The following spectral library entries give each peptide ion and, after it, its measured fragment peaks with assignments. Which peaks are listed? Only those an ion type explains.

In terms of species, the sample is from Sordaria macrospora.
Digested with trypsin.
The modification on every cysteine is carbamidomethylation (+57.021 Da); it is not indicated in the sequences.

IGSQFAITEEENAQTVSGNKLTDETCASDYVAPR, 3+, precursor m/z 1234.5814
272.171	36	y2
273.118	14	internal GSQ
343.207	39	y3
363.164	10	internal SQF
368.192	16	b4-H2O
386.203	25	b4
420.185	19	internal GSQF
434.199	9	internal SQFA
515.261	8	b5-H2O
533.269	12	b5
586.298	28	b6-H2O
587.290	18	b6-NH3
604.308	42	b6
605.334	100	y5
699.379	8	b7-H2O
717.386	16	b7
807.400	15	y7
878.425	14	y8
1038.457	15	y9
1139.495	41	y10
1268.561	37	y11
1383.554	28	y12
1484.648	48	y13
1597.691	23	y14
1896.859	11	y17
1983.853	24	y18
2183.995	19	y20
2755.217	75	y25
ID confidence: very high, 99%

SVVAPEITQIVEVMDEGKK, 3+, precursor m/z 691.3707
143.117	7	internal VA-CO
147.113	8	y1
159.113	100	a2
169.097	9	b2-H2O
171.113	8	internal VA
187.108	76	b2
199.108	14	internal PE-CO
201.123	21	internal VE-CO
215.139	8	internal IT
227.102	45	internal PE
229.119	14	internal VE
286.175	40	b3
298.139	9	internal APE
332.229	7	y3
340.187	21	internal PEI
357.214	5	b4
461.270	14	y4
569.293	17	internal PEITQ
576.297	10	y5
682.372	21	internal PEITQI
707.335	21	y6
806.406	18	y7
858.446	18	y15 2+
935.451	31	y8
1034.516	66	y9
1147.594	47	y10
1258.645	6	y11-NH3
1275.646	23	y11
1376.708	45	y12
ID confidence: very high, 99%